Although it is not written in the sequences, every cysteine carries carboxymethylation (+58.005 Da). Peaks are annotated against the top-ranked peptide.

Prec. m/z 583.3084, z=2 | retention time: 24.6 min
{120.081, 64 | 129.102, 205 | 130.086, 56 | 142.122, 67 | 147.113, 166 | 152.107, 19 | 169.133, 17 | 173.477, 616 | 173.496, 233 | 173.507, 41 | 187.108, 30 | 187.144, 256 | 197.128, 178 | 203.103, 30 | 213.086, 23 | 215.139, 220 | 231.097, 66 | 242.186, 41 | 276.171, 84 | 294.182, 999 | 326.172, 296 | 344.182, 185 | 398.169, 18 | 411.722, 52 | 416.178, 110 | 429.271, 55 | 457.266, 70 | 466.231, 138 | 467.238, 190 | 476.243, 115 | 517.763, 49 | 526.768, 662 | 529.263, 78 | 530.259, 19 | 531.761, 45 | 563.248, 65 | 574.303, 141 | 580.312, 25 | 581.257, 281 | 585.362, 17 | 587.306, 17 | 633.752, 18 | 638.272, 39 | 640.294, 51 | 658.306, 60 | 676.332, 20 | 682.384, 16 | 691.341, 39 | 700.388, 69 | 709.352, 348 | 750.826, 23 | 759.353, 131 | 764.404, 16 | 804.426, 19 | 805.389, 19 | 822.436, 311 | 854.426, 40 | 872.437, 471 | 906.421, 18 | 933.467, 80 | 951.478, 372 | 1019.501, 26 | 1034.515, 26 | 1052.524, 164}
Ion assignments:
m/z 147.113: y1 +K
m/z 294.182: y2 +F
m/z 466.231: y4 +GD
m/z 581.257: y5 +D
m/z 709.352: y6 +K
m/z 822.436: y7 +I
m/z 411.722: y7++
m/z 951.478: y8 +E
m/z 476.243: y8++
m/z 1052.524: y9 +T
m/z 526.768: y9++
m/z 215.139: b2 +IT
m/z 344.182: b3 +E
m/z 457.266: b4 +I
m/z 585.362: b5 +K
m/z 700.388: b6 +D
m/z 872.437: b8 +GD
m/z 1019.501: b9 +F
m/z 129.102: y1-H2O
m/z 130.086: y1-NH3
m/z 276.171: y2-H2O
m/z 563.248: y5-H2O
m/z 691.341: y6-H2O
m/z 804.426: y7-H2O
m/z 933.467: y8-H2O
m/z 467.238: y8-H2O++
m/z 1034.515: y9-H2O
m/z 517.763: y9-H2O++
m/z 197.128: b2-H2O
m/z 326.172: b3-H2O
m/z 682.384: b6-H2O
m/z 854.426: b8-H2O
m/z 187.144: a2
m/z 429.271: a4
m/z 574.303: prec-H2O++
m/z 203.103: internal TE-CO
m/z 213.086: internal TE-H2O
m/z 231.097: internal TE
m/z 242.186: internal IK
m/z 416.178: internal KDGD
m/z 120.081: imm F
Rank 1: ITEIKDGDFK (confident)
PTMs: none
Precursor mass error: -0.3 ppm
Intensity explained: 81%
Bonds covered: 8 of 9
Measured neutral mass: 1164.602 Da
Order taken from the database: G7-D8

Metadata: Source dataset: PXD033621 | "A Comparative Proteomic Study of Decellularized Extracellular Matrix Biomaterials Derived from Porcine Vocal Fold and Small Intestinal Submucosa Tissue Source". The sample comes from Sus scrofa. The sample: material: small intestinal submucosa; treatment: decellularized (commercial). Digestion of the proteins employed trypsin. These spectra were measured on Orbitrap Fusion.